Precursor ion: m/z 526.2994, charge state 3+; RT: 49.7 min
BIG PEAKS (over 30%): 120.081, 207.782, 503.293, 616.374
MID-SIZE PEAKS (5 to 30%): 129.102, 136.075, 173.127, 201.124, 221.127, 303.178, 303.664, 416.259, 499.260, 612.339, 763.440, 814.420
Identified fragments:
303.178 → y3 +AGR
416.259 → y4 +L
503.293 → y5 +S
616.374 → y6 +I
763.440 → y7 +F
499.260 → b6
612.339 → b7 +L
173.127 → internal IS-28
201.124 → internal IS
120.081 → immonium F
First choice: GNKGAALTTFISLAGR (90%)
Formula: C69H117N21O21; Error: +2.0 ppm; Measured neutral mass: 1575.876 Da; Order taken from the database: G1-A6, A14-R16

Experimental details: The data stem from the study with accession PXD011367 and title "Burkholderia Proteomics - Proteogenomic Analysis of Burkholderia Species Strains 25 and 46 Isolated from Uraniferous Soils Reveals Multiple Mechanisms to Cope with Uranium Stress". Species: Burkholderia sp. H5.7(2011). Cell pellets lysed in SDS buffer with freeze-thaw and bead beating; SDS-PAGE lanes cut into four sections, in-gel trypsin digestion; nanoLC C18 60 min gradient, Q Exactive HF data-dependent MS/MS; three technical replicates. Recorded for this sample: strain: SRS-46; genome: SAMN08567954; material: cells; treatment: untreated (no uranium); dose: 0 µM uranium; time: 1 day; medium: 4 M medium with 0.04% yeast extract. Protease used: trypsin.